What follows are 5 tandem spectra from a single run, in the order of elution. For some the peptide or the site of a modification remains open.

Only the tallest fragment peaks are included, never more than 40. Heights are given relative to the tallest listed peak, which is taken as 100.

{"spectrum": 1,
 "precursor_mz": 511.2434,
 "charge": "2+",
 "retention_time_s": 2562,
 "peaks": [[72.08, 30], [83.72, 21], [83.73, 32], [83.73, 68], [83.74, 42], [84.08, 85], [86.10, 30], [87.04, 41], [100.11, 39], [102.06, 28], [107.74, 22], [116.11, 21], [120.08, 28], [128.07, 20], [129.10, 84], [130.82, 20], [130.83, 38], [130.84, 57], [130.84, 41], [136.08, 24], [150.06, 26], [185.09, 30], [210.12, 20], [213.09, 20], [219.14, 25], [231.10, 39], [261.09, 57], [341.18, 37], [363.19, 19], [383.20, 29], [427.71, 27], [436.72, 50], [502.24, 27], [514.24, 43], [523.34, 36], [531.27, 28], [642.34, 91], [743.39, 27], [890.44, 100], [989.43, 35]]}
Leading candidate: RPEMKTEM
ID confidence: 0.99
Alternatives: none
Modified residues: none
Formula: C41H72N12O14S2
Monoisotopic mass: 1020.4732 Da
Precursor error: -1.0 ppm
Bonds covered: 5 of 7
Protein's organism: Homo sapiens
Neutral mass: 1020.472 Da
Peaks accounted for:
mz,ion
642.34,b5
84.08,immonium K-17
261.09,y2-18
436.72,b7^2
514.24,b4
383.20,b3
102.06,immonium E
427.71,b7-18^2
743.39,b6
502.24,precursor-18^2
150.06,y1
363.19,b6-18^2

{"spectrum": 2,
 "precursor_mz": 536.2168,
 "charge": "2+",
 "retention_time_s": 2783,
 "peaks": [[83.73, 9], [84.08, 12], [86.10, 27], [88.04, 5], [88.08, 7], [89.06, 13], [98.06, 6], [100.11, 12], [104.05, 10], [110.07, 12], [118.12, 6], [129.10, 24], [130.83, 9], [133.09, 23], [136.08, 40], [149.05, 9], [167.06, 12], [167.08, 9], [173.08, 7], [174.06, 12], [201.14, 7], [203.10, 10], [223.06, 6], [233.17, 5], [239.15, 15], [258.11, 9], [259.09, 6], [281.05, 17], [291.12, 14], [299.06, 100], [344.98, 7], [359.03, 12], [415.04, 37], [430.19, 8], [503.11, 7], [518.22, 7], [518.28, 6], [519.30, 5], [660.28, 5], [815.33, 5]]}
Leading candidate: (+42.01)-MDGEEKTYG
ID confidence: 0.35
Alternatives: none
Neutral mass: 1070.419 Da
Peaks accounted for:
mz,ion
136.08,immonium Y
84.08,immonium K-17
174.06,b1
104.05,immonium M
88.04,immonium D
815.33,b7-18

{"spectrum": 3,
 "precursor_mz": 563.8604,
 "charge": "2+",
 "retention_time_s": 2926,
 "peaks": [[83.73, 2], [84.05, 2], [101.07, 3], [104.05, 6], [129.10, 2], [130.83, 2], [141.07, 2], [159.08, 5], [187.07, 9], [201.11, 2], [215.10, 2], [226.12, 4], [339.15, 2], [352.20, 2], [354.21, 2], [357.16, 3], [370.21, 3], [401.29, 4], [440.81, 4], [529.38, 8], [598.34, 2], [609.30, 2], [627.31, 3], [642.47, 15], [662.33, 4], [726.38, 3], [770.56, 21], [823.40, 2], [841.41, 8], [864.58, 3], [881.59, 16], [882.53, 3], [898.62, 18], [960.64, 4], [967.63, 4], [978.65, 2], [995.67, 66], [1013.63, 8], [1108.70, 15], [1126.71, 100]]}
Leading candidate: PVC(+57.02)KLRKLI
ID confidence: 0.85
Alternatives: none
Modified residues: carbamidomethylation on C3
Formula: C51H95N15O11S
Monoisotopic mass: 1125.7056 Da
Precursor error: +0.6 ppm
Bonds covered: 4 of 8
Protein's organism: Homo sapiens
Neutral mass: 1125.706 Da
Peaks accounted for:
mz,ion
1126.71,precursor
770.56,y6
642.47,y5
529.38,y4
357.16,b3
882.53,b7
598.34,b5
339.15,b3-18

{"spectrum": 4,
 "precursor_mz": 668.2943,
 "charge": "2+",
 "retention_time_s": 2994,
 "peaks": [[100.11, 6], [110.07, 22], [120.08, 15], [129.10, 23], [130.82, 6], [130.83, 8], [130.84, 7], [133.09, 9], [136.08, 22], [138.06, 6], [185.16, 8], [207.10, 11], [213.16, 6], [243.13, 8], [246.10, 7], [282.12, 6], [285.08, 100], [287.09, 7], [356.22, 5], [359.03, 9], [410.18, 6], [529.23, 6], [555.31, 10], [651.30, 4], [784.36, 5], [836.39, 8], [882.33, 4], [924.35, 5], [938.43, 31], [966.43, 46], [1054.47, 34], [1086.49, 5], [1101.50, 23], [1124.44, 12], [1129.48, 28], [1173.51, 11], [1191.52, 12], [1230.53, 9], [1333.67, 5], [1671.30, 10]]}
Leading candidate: GSHSMRYFYTS
ID confidence: 0.98
Alternatives: none
Modified residues: none
Formula: C59H82N16O18S
Monoisotopic mass: 1334.5714 Da
Precursor error: +2.0 ppm
Bonds covered: 7 of 10
Protein's organism: Homo sapiens
Neutral mass: 1334.574 Da
Peaks accounted for:
mz,ion
966.43,b8
1054.47,y8
938.43,a8
1129.48,b9
1101.50,a9
110.07,immonium H
136.08,immonium Y
120.08,immonium F
1191.52,y9
1173.51,y9-18
207.10,y2
1230.53,b10
836.39,y6
282.12,b3
410.18,b7^2

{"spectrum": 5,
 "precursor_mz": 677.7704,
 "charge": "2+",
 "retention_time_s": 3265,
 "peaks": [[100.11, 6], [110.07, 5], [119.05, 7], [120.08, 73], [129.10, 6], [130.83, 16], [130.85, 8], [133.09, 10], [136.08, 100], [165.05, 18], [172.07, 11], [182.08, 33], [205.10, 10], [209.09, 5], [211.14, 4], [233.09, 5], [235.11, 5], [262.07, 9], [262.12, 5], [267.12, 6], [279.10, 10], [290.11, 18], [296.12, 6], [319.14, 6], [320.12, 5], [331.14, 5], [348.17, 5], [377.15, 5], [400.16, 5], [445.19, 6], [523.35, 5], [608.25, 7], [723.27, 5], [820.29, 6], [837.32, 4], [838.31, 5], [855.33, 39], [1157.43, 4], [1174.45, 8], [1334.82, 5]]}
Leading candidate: FGGGGSYNDFGNY
ID confidence: 0.99
Alternatives: none
Modified residues: none
Formula: C61H75N15O21
Monoisotopic mass: 1353.5262 Da
Precursor error: +0.0 ppm
Bonds covered: 6 of 12
Neutral mass: 1353.526 Da
Peaks accounted for:
mz,ion
136.08,immonium Y
120.08,immonium F
855.33,b9
182.08,y1
172.07,int(GN)
279.10,y2-17
205.10,b2
608.25,b7-18
445.19,b6-18
296.12,y2
319.14,b4
838.31,b9-17
320.12,int(DFG)
377.15,int(NDF)
723.27,b8-17
262.12,b3
837.32,b9-18

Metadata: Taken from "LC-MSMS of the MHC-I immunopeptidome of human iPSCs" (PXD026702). The origin of the sample is Homo sapiens. Note that the peptides were measured with no protease digestion. MS used: Q Exactive HF.